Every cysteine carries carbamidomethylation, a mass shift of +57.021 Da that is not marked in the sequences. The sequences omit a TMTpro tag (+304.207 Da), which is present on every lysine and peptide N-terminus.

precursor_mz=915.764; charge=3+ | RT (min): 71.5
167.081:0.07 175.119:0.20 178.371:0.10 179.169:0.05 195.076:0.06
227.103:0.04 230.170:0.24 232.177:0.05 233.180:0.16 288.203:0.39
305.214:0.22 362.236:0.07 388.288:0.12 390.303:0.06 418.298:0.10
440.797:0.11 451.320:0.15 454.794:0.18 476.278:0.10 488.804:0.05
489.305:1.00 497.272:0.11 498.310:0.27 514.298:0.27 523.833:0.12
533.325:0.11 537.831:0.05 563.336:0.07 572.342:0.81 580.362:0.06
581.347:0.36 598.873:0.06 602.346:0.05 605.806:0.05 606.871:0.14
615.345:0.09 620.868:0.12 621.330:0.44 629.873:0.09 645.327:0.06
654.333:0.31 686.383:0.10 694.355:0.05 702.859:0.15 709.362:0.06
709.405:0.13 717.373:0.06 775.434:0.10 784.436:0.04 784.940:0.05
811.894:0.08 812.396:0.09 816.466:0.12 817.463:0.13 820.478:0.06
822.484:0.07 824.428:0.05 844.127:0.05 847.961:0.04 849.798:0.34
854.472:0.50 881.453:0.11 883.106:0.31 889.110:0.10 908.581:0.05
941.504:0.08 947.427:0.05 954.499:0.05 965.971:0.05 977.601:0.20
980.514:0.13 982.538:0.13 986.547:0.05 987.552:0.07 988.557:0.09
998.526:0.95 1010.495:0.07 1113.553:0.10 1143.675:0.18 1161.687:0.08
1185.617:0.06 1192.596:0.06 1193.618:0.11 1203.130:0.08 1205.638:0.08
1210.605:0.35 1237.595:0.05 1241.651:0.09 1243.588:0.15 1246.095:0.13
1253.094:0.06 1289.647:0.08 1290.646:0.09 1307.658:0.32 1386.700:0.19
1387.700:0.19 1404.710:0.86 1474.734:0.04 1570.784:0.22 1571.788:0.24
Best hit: IDS(ph)DDDEEKEGDEEK
P(correct): 90%
Mods: phosphorylation on S3
Formula: C92[13C]21H181N20[15N]6O49P
Monoisotopic mass: 2744.2735 Da
Protein match: Protein IWS1 homolog (Iws1, Q8C1D8)
Protein's organism: Mus musculus
Precursor neutral mass: 2744.270 Da
Peaks accounted for: y_1 +K 451.320, y_2 +E 580.362, y_3 +E 709.405, y_4 +D 824.428, y_5 +G 881.453, y_6 +E 1010.495, y_11 2+ 965.971, b_1 +I 418.298, b_2 +D 533.325, y_2-NH3 563.336, b_3-H3PO4 602.346, b_4-H3PO4 717.373, b_6-H3PO4 947.427, a_1 390.303, prec-H3PO4 3+ 883.106, cleaved tag 305.214

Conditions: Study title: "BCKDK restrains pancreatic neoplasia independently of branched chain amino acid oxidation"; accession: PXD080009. The sample analysed here came from Mus musculus. Sample conditions: material: pancreas tissue; extract: phosphopeptide enrichment (Fe-NTA). Protease for the digest: trypsin. Instrument: Orbitrap Fusion Lumos, HCD.